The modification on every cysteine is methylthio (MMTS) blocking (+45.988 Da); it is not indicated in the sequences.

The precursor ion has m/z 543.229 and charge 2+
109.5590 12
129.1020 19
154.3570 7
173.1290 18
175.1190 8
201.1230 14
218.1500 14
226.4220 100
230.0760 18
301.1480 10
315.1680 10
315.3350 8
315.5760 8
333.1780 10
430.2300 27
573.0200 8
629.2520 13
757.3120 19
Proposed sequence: DGGVQACFSR
Conf.: 90%
Elemental formula: C43H68N14O15S2
Matched intensity: 18%
Cleavages seen: 4 of 9
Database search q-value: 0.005
Protein: Guanine nucleotide-binding protein G(i) subunit alpha-3 (GNAI3, P08754)
Taxon: Homo sapiens
Stretches of unproven order: D1-G3, A6-S9
Fragment assignments:
| m/z | ion |
|---|---|
| 175.12 | y1 |
| 230.08 | b3 |
| 629.25 | y5 |
| 757.31 | y6 |

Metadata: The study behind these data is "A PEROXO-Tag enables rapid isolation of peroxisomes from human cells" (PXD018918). Sample species: Homo sapiens. The protease here was trypsin. Acquisition was done on Q Exactive HF-X.